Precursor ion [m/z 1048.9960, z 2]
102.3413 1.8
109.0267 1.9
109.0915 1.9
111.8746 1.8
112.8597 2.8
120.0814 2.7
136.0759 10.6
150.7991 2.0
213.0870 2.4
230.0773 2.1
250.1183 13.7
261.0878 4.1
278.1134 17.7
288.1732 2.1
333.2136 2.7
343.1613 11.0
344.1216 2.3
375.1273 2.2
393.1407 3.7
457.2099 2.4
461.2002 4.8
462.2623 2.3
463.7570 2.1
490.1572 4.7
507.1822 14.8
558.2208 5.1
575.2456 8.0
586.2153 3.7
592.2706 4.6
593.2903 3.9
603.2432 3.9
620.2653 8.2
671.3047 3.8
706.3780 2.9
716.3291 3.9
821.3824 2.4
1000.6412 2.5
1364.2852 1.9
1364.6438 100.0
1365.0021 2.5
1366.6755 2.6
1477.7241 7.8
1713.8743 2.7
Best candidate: NYNDLLPDMLSDLMESVK (90%)
Chemical formula: C90H145N21O32S2; Precursor mass error: -1.5 ppm; Share of listed intensity explained: 78%; Cleavages seen: 7 of 17; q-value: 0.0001; Species: Bacillus subtilis; Measured neutral mass: 2095.977 Da
Fragment assignments:
  1364.6438 y12
  278.1134 b2
  507.1822 b4
  250.1183 a2
  343.1613 internal NDL
  136.0759 imm(Y)
  620.2653 b5
  1477.7241 y13
  490.1572 b4-NH3
  592.2706 a5
  261.0878 b2-NH3
  716.3291 b6-NH3
  593.2903 y5
  603.2432 b5-NH3
  393.1407 internal YND
  706.3780 y6
  333.2136 y3
  457.2099 internal LPDM
  213.0870 internal PD
  375.1273 b3-NH3
  230.0773 internal ND

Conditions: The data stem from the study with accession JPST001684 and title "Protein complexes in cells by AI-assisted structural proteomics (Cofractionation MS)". Material from Bacillus subtilis subsp. subtilis str. 168 was analysed. Protease used: trypsin. Tandem mass spectra were obtained on Q Exactive.